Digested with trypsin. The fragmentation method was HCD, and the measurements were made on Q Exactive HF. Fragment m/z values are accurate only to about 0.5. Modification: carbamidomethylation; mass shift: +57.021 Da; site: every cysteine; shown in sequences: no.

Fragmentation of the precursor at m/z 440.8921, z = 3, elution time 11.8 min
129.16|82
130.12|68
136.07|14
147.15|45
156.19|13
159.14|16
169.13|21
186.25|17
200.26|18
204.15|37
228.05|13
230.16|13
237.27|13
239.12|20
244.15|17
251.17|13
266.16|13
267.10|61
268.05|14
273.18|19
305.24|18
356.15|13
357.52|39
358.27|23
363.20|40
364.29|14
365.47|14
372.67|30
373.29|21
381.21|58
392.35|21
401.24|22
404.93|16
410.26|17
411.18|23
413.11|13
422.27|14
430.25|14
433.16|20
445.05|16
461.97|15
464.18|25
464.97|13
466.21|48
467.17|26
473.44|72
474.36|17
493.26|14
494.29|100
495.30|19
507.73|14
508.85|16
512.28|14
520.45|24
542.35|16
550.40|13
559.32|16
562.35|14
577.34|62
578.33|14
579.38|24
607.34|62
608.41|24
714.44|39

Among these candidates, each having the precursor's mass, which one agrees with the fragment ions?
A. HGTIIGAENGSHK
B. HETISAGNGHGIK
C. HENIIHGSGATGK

Candidate C. Matched b and y ions by option: 4 for A, 5 for B and 18 for C.

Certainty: 99%
Identified fragments: 129.16 y1-H2O, 147.15 y1, 204.15 y2, 239.12 a2 or y8^3+, 267.10 b2, 305.24 y3, 357.52 y8^2+, 363.20 b3-H2O, 364.29 b3-H2O 13C, 372.67 b6^2+, 381.21 b3, 401.24 b7^2+, 445.05 b8^2+, 473.44 b9^2+, 494.29 b4, 495.30 b4 13C, 508.85 b10^2+, 559.32 b11^2+ or y7-H2O, 577.34 y7, 578.33 y7 13C, 607.34 b5, 608.41 b5 13C, 714.44 y8